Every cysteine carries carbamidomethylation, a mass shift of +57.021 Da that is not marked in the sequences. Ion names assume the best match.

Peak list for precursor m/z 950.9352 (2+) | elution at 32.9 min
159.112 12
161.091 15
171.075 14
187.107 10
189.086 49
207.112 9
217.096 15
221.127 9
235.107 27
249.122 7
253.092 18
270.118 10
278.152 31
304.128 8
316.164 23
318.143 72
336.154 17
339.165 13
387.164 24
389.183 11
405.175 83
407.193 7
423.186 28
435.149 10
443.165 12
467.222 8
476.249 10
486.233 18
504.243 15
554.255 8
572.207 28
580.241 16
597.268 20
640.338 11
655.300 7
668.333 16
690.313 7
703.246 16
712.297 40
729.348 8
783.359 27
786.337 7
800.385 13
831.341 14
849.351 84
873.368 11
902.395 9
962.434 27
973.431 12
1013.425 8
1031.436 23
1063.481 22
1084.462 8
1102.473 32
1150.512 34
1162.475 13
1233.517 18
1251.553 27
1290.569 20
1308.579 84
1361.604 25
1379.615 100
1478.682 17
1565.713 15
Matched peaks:
| m/z | ion |
|---|---|
| 278.152 | y2 +MK |
| 407.193 | y3 +E |
| 597.268 | y4 +W[Trp->Kynurenin] |
| 712.297 | y5 +D |
| 849.351 | y6 +H |
| 962.434 | y7 +L |
| 1063.481 | y8 +T |
| 1150.512 | y9 +S |
| 1251.553 | y10 +T |
| 1308.579 | y11 +G |
| 1379.615 | y12 +A |
| 690.313 | y12^2 |
| 1478.682 | y13 +V |
| 1565.713 | y14 +S |
| 783.359 | y14^2 |
| 189.086 | b2 +ST |
| 336.154 | b3 +F |
| 423.186 | b4 +S |
| 389.183 | y3-H2O |
| 580.241 | y4-NH3 |
| 831.341 | y6-H2O |
| 1290.569 | y11-H2O |
| 1361.604 | y12-H2O |
| 171.075 | b2-H2O |
| 318.143 | b3-H2O |
| 405.175 | b4-H2O |
| 504.243 | b5-H2O |
| 161.091 | a2 |
| 159.112 | internal SV-CO |
| 187.107 | internal SV |
| 207.112 | internal FS-CO |
| 217.096 | internal FS-H2O |
| 221.127 | internal TF-CO |
| 235.107 | internal FS |
| 249.122 | internal TF |
| 253.092 | internal HD |
| 435.149 | internal DW[Trp->Kynurenin]E |
| 443.165 | internal HDW[Trp->Kynurenin] |
| 467.222 | internal TLHD |
| 572.207 | internal HDW[Trp->Kynurenin]E |
Proposed peptides:
1) STFSVAGTSTLHDW[Trp->Kynurenin]EMK 0.90
Elemental formula: C82H125N21O29S
Matched intensity: 77%
Bonds covered: 14 of 16
Protein: Lipid/polyisoprenoid-binding YceI-like domain-containing protein (Fjoh_1780, A5FJ04)
Measured neutral mass: 1899.856 Da
Order not fixed by the main ion series: S1-T2, M16-K17

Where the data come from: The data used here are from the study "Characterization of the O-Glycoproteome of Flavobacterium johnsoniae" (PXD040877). The material is from Flavobacterium johnsoniae UW101. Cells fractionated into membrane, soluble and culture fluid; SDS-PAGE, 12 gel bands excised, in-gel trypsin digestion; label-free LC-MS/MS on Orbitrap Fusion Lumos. Sample conditions: strain: UW101; material: soluble fraction; extract: SDS-PAGE gel bands, trypsin digest. Protein cleavage by trypsin. The data come from Orbitrap Fusion Lumos.